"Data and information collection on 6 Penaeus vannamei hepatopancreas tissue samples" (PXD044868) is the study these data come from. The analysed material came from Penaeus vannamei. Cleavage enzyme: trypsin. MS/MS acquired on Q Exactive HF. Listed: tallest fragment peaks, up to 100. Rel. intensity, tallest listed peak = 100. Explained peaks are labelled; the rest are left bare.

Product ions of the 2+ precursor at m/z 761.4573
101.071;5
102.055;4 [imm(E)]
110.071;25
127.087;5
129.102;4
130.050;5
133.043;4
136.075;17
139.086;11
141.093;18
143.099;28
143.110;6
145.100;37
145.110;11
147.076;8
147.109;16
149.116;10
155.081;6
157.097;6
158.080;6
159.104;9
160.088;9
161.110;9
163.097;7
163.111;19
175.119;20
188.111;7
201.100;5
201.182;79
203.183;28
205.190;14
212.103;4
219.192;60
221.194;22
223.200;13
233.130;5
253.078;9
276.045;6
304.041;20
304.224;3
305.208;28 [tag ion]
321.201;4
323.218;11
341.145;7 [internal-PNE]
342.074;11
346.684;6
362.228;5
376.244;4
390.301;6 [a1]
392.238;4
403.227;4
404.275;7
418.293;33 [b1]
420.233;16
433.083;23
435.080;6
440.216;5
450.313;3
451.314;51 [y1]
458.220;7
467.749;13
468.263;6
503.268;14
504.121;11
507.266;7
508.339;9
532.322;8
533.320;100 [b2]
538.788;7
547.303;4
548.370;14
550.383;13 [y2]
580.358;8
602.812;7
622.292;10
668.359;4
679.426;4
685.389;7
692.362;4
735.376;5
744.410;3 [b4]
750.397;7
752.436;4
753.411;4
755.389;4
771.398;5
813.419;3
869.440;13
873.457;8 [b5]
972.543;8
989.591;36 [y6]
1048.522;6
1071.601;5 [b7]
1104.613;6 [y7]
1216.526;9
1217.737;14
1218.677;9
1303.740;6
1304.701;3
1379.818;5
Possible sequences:
1. [+304.2054]-LDPNEVVK[+304.2054] (0.95)
Formula: C54[13C]14H116N16[15N]2O20
Theoretical neutral mass: 1520.9024 Da
Error: -1.5 ppm
Intensity explained: 24%
Backbone bonds with an ion: 6 of 7
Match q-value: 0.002
Species: Penaeus vannamei
Measured neutral mass: 1520.900 Da